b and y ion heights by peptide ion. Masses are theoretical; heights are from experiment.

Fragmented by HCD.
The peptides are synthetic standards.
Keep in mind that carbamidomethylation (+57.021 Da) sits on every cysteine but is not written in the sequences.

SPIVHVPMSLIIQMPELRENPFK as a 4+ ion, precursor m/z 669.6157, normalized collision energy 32
{147.113, 207}[y1] {185.092, 108}[b2] {294.181, 109}[y2] {298.176, 96}[b3] {365.716, 146}[b7++] {391.234, 136}[y3] {397.245, 111}[b4] {452.256, 123}[y7++]
{534.303, 248}[b5] {565.304, 662}[y9++] {630.824, 500}[y10++] {633.372, 889}[b6] {694.853, 634}[y11++] {751.395, 1000}[y12++] {790.421, 121}[y6] {807.937, 375}[y13++]
{907.995, 255}[y15++] {948.497, 150}[b9] {1061.581, 320}[b10] {1129.600, 525}[y9] {1260.641, 161}[y10]

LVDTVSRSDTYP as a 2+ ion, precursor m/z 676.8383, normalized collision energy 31
{116.071, 1000}[y1] {213.160, 266}[b2] {279.134, 137}[y2] {328.187, 67}[b3] {429.234, 45}[b4] {487.251, 19}[b9++] {738.342, 28}[y6] {771.436, 29}[b7]
{825.374, 202}[y7] {924.442, 95}[y8] {973.495, 190}[b9] {1025.490, 205}[y9] {1074.543, 464}[b10] {1140.517, 608}[y10] {1237.606, 571}[b11] {1239.585, 38}[y11]

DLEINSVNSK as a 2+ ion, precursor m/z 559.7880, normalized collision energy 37
{147.113, 251}[y1] {229.118, 1000}[b2] {234.145, 263}[y2] {348.188, 792}[y3] {358.161, 448}[b3] {447.256, 259}[y4] {534.288, 374}[y5] {648.331, 744}[y6]
{761.415, 484}[y7] {890.458, 306}[y8]

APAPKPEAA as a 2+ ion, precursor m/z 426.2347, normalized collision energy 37
{161.092, 78}[y2] {169.097, 682}[b2] {306.671, 99}[y6++] {387.187, 1000}[y4] {612.335, 491}[y6] {683.372, 220}[y7]

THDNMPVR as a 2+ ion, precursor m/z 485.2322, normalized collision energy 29
{175.119, 145}[y1] {239.114, 530}[b2] {354.141, 98}[b3] {371.240, 153}[y3] {434.708, 618}[y7++] {468.184, 40}[b4] {502.281, 69}[y4] {599.224, 63}[b5]
{616.324, 333}[y5] {731.350, 1000}[y6]

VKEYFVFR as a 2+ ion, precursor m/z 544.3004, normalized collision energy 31
{175.119, 48}[y1] {228.171, 178}[b2] {322.187, 42}[y2] {357.213, 115}[b3] {421.256, 59}[y3] {494.766, 541}[y7++] {520.277, 17}[b4] {568.324, 142}[y4]
{667.345, 15}[b5] {731.388, 364}[y5] {766.413, 9}[b6] {860.430, 1000}[y6] {913.482, 6}[b7] {988.525, 53}[y7]

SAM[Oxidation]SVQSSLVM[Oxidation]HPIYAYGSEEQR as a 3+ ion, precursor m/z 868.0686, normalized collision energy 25
{159.076, 10}[b2] {306.112, 39}[b3] {393.144, 40}[b4] {492.212, 48}[b5] {620.271, 16}[b6] {656.812, 17}[y11++] {705.316, 15}[y6] {707.303, 24}[b7]
{725.341, 38}[y12++] {798.859, 36}[y13++] {832.395, 16}[b15++] {848.393, 64}[y14++] {867.913, 1000}[b16++] {904.935, 48}[y15++] {939.417, 11}[y8] {948.451, 92}[y16++]
{949.445, 12}[b17++] {991.967, 256}[y17++] {1055.997, 422}[y18++] {1102.480, 13}[y9] {1105.531, 91}[y19++] {1149.047, 213}[y20++] {1215.564, 12}[y10] {1222.565, 12}[y21++]
{1312.617, 41}[y11]

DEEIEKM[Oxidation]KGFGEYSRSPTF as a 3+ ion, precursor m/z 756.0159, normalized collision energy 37
{166.086, 262}[y1] {245.077, 1000}[b2] {267.134, 69}[y2] {364.187, 132}[y3] {374.119, 682}[b3] {451.219, 50}[y4] {487.203, 61}[b4] {607.320, 90}[y5]
{688.336, 91}[y12++] {694.352, 279}[y6] {857.415, 404}[y7] {986.458, 115}[y8] {1043.479, 481}[y9] {1190.548, 145}[y10] {1247.569, 306}[y11]